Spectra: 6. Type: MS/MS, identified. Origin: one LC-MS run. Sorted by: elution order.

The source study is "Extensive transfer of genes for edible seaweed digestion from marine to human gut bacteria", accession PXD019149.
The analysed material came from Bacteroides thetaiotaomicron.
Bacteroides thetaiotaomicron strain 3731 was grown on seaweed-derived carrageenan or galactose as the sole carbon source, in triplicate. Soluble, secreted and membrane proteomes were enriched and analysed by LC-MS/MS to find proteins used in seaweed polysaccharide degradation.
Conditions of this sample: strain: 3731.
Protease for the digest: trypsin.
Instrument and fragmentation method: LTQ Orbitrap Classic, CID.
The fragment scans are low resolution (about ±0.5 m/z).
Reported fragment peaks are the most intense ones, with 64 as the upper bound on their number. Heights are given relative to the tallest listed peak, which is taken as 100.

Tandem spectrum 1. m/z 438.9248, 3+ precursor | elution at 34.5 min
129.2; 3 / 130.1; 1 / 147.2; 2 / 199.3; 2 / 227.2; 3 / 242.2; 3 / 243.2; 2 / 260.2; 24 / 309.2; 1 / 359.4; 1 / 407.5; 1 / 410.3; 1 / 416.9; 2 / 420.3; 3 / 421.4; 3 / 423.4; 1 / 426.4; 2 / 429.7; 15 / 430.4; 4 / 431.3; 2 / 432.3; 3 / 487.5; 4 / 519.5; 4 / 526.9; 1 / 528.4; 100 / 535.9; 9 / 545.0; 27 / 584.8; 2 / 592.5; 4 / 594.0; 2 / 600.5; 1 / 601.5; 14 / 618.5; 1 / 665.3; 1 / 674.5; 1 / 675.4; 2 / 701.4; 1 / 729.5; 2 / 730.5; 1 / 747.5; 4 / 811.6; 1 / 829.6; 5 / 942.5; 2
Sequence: ILDKAGVDKDLK
ID confidence: 99%
Also possible: none
Molecular formula: C58H103N15O19; Theoretical neutral mass: 1313.7555 Da; Share of listed intensity explained: 73%; Protein match: Small ribosomal subunit protein uS13 (rpsM, Q8A499); Species: Bacteroides thetaiotaomicron
Identified fragments:
129.2: y(1)-H2O+
199.3: a(2)+
227.2: b(2)+
242.2: y(2)-H2O+
260.2: y(2)+
487.5: y(9)++
519.5: b(10)-H2O++
528.4: b(10)++
535.9: y(10)-H2O++
545.0: y(10)++
592.5: y(11)-H2O++
601.5: y(11)++

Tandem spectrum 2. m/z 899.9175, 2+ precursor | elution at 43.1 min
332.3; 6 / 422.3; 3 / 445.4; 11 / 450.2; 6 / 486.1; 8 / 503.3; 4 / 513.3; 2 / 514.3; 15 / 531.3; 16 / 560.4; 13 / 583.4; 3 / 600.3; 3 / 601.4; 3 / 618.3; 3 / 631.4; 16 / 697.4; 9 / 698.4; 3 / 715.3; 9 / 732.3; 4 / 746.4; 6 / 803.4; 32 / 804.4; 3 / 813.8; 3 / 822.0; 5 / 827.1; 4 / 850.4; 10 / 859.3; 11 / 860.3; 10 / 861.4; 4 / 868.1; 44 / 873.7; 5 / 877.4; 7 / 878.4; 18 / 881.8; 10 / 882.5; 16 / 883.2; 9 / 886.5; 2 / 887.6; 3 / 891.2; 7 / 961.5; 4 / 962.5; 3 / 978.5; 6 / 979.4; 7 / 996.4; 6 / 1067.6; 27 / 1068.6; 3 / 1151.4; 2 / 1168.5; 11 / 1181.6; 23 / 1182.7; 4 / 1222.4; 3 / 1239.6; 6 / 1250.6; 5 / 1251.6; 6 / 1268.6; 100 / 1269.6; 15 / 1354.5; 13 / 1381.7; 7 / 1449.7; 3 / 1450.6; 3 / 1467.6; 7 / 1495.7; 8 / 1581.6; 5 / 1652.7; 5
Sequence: VGM(+15.99)NISNYTGDADLNAK
ID confidence: 99%
Also possible: none
Molecular formula: C74H119N21O29S; Theoretical neutral mass: 1797.8203 Da; Share of listed intensity explained: 73%
Identified fragments:
332.3: y(3)+
445.4: y(4)+
503.3: a(5)+
513.3: b(5)-H2O+
514.3: b(5)-NH3+
531.3: b(5)+
560.4: y(5)+
600.3: b(6)-H2O+
601.4: b(6)-NH3+
618.3: b(6)+
631.4: y(6)+
715.3: b(7)-NH3+
732.3: b(7)+
746.4: y(7)+
803.4: y(8)+
804.4: y(8)+ 13C
822.0: y(15)++
850.4: y(16)++
877.4: b(8)-H2O+
878.4: b(8)-NH3+
886.5: y(9)-H2O+
978.5: b(9)-H2O+
979.4: b(9)-NH3+
996.4: b(9)+
1067.6: y(10)+
1068.6: y(10)+ 13C
1151.4: b(11)-NH3+
1168.5: b(11)+
1181.6: y(11)+
1182.7: y(11)+ 13C
1239.6: b(12)+
1250.6: y(12)-H2O+
1251.6: y(12)-NH3+
1268.6: y(12)+
1269.6: y(12)+ 13C
1354.5: b(13)+
1381.7: y(13)+
1449.7: b(14)-H2O+
1467.6: b(14)+
1495.7: y(14)+
1581.6: b(15)+
1652.7: b(16)+

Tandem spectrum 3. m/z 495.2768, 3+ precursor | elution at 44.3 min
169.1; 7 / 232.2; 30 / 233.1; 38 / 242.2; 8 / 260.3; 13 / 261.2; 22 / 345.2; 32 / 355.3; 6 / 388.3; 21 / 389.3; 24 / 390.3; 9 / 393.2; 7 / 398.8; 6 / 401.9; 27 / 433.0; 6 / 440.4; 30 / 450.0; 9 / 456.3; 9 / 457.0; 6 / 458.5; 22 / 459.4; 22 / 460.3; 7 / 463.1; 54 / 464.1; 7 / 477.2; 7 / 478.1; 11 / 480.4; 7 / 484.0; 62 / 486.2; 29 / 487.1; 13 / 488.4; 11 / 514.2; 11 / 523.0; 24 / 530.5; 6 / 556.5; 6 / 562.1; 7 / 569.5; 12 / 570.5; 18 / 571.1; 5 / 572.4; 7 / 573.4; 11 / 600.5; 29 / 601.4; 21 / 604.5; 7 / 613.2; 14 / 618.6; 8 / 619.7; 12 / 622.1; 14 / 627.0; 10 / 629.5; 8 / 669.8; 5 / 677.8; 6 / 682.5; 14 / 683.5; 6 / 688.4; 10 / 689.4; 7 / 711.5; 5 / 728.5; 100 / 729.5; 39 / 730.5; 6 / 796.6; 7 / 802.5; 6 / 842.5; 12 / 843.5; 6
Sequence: IKVVELNDNNIGR
ID confidence: 99%
Also possible: none
Molecular formula: C63H110N20O21; Theoretical neutral mass: 1482.8154 Da; Share of listed intensity explained: 32%; Protein match: Alkyl hydroperoxide reductase C (ahpC, A0A6I0SCN1); Species: Bacteroides thetaiotaomicron
Identified fragments:
232.2: y(2)+
242.2: b(2)+
345.2: y(3)+
398.8: b(7)++
401.9: y(7)++
440.4: b(4)+
456.3: b(8)++
458.5: y(8)++
459.4: y(4)+
460.3: y(4)+ 13C
523.0: y(9)++
569.5: b(5)+
570.5: b(10)++
572.4: y(10)++
573.4: y(5)+
622.1: y(11)++
627.0: b(11)++
682.5: b(6)+
683.5: b(6)+ 13C
688.4: y(6)+
796.6: b(7)+
802.5: y(7)+

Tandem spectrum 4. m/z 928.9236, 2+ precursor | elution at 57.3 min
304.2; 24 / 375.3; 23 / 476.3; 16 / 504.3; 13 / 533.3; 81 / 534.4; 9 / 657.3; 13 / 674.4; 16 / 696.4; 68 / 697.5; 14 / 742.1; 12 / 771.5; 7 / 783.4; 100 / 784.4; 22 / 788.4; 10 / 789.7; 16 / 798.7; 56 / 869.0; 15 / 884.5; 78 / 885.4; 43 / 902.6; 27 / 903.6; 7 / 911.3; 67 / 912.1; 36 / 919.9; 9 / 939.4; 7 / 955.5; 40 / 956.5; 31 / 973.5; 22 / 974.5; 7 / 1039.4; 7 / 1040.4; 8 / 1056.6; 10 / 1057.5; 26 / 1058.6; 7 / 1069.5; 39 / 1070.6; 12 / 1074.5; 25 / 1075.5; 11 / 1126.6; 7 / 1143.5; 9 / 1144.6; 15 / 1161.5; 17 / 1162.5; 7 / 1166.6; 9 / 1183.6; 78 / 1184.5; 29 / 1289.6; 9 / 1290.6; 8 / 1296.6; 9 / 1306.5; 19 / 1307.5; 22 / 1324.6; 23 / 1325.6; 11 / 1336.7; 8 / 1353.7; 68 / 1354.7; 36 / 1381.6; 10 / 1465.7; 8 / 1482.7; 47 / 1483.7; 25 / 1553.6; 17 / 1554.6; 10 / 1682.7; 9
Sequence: NFIEGLNNATSYGGDER
ID confidence: 99%
Also possible: none
Molecular formula: C78H117N23O30; Theoretical neutral mass: 1855.8337 Da; Share of listed intensity explained: 86%
Identified fragments:
304.2: y(2)+
375.3: b(3)+
476.3: y(4)+
504.3: b(4)+
533.3: y(5)+
534.4: y(5)+ 13C
657.3: b(6)-NH3+
674.4: b(6)+
696.4: y(6)+
697.5: y(6)+ 13C
742.1: y(14)++
771.5: b(7)-NH3+
783.4: y(7)+
784.4: y(7)+ 13C
788.4: b(7)+
789.7: y(15)-H2O++
798.7: y(15)++
884.5: y(8)+
885.4: y(8)+ 13C
902.6: b(8)+
903.6: b(8)+ 13C
919.9: parent-H2O++
955.5: y(9)+
956.5: y(9)+ 13C
973.5: b(9)+
974.5: b(9)+ 13C
1056.6: b(10)-H2O+
1057.5: b(10)-NH3+
1058.6: b(10)-NH3+ 13C
1069.5: y(10)+
1070.6: y(10)+ 13C
1074.5: b(10)+
1075.5: b(10)+ 13C
1144.6: b(11)-NH3+
1161.5: b(11)+
1162.5: b(11)+ 13C
1166.6: y(11)-NH3+
1183.6: y(11)+
1184.5: y(11)+ 13C
1296.6: y(12)+
1324.6: b(12)+
1325.6: b(12)+ 13C
1336.7: y(13)-NH3+
1353.7: y(13)+
1354.7: y(13)+ 13C
1381.6: b(13)+
1465.7: y(14)-NH3+
1482.7: y(14)+
1483.7: y(14)+ 13C
1553.6: b(15)+
1554.6: b(15)+ 13C
1682.7: b(16)+

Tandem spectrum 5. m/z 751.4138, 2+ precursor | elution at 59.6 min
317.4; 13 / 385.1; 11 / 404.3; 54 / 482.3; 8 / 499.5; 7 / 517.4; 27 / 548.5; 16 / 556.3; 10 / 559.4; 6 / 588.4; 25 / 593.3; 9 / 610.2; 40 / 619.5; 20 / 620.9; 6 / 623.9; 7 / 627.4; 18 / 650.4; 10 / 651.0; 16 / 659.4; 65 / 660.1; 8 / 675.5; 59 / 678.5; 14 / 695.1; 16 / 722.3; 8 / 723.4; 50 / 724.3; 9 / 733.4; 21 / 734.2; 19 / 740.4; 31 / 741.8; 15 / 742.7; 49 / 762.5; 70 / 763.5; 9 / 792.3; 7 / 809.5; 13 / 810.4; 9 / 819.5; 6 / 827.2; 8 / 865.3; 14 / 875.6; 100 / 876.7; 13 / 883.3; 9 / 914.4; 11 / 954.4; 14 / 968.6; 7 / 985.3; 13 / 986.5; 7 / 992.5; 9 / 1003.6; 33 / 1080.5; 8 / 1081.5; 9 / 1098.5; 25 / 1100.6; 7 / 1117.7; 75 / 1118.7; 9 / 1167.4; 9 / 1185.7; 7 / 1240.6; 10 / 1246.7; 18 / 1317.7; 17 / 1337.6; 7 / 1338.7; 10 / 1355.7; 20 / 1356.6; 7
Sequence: IAAENQLSSALSGLK
ID confidence: 99%
Also possible: none
Molecular formula: C64H112N18O23; Theoretical neutral mass: 1500.8148 Da; Share of listed intensity explained: 77%
Identified fragments:
317.4: y(3)+
385.1: b(4)+
404.3: y(4)+
482.3: b(5)-NH3+
517.4: y(5)+
559.4: y(11)++
588.4: y(6)+
610.2: b(6)-NH3+
623.9: y(12)++
627.4: b(6)+
659.4: y(13)++
675.5: y(7)+
695.1: y(14)++
722.3: b(7)-H2O+
723.4: b(7)-NH3+
724.3: b(7)-NH3+ 13C
740.4: b(7)+
742.7: parent-H2O++
762.5: y(8)+
763.5: y(8)+ 13C
809.5: b(8)-H2O+
875.6: y(9)+
876.7: y(9)+ 13C
914.4: b(9)+
968.6: b(10)-NH3+
1003.6: y(10)+
1081.5: b(11)-NH3+
1098.5: b(11)+
1100.6: y(11)-NH3+
1117.7: y(11)+
1118.7: y(11)+ 13C
1185.7: b(12)+
1246.7: y(12)+
1317.7: y(13)+
1337.6: b(14)-H2O+
1338.7: b(14)-NH3+
1355.7: b(14)+
1356.6: b(14)+ 13C

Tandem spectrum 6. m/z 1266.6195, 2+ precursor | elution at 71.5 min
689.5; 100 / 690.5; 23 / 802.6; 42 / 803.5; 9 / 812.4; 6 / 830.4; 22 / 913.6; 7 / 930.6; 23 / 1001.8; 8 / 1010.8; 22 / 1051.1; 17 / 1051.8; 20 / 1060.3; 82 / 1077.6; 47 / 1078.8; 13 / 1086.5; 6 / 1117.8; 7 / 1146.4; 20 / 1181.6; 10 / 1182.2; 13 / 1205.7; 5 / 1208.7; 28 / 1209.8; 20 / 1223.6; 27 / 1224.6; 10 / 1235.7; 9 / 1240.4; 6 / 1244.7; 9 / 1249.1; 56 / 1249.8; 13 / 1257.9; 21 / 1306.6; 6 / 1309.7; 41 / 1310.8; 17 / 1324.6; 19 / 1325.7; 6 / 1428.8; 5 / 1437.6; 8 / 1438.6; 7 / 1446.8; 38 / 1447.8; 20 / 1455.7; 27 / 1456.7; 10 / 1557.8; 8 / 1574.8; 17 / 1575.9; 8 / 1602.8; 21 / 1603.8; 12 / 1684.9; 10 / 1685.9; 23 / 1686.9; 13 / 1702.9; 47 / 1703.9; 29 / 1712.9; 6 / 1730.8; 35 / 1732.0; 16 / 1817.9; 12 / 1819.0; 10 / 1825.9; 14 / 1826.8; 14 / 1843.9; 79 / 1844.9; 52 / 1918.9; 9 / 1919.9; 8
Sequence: IGAGDVTTDQQHTMFQLPFGAAAR
ID confidence: 99%
Also possible: none
Molecular formula: C110H170N32O35S; Theoretical neutral mass: 2531.2227 Da; Share of listed intensity explained: 90%; Protein match: Porin family protein (DW011_12395, A0A0P0FET4); Species: Bacteroides thetaiotaomicron
Identified fragments:
689.5: y(7)+
690.5: y(7)+ 13C
802.6: y(8)+
803.5: y(8)+ 13C
812.4: b(9)-H2O+
830.4: b(9)+
913.6: y(9)-NH3+
930.6: y(9)+
1010.8: y(18)++
1051.1: y(19)-H2O++
1060.3: y(19)++
1077.6: y(10)+
1078.8: y(10)+ 13C
1086.5: b(11)+
1117.8: y(20)++
1146.4: y(21)++
1181.6: y(22)++
1205.7: b(12)-H2O+
1208.7: y(11)+
1209.8: y(11)+ 13C
1223.6: b(12)+
1224.6: b(12)+ 13C
1257.9: parent-H2O++
1306.6: b(13)-H2O+
1309.7: y(12)+
1310.8: y(12)+ 13C
1324.6: b(13)+
1325.7: b(13)+ 13C
1428.8: y(13)-H2O+
1437.6: b(14)-H2O+
1446.8: y(13)+
1447.8: y(13)+ 13C
1455.7: b(14)+
1456.7: b(14)+ 13C
1557.8: y(14)-NH3+
1574.8: y(14)+
1575.9: y(14)+ 13C
1602.8: b(15)+
1603.8: b(15)+ 13C
1684.9: y(15)-H2O+
1685.9: y(15)-NH3+
1686.9: y(15)-NH3+ 13C
1702.9: y(15)+
1703.9: y(15)+ 13C
1712.9: b(16)-H2O+
1730.8: b(16)+
1732.0: b(16)+ 13C
1817.9: y(16)+
1819.0: y(16)+ 13C
1825.9: b(17)-H2O+
1826.8: b(17)-H2O+ 13C
1843.9: b(17)+
1844.9: b(17)+ 13C
1918.9: y(17)+
1919.9: y(17)+ 13C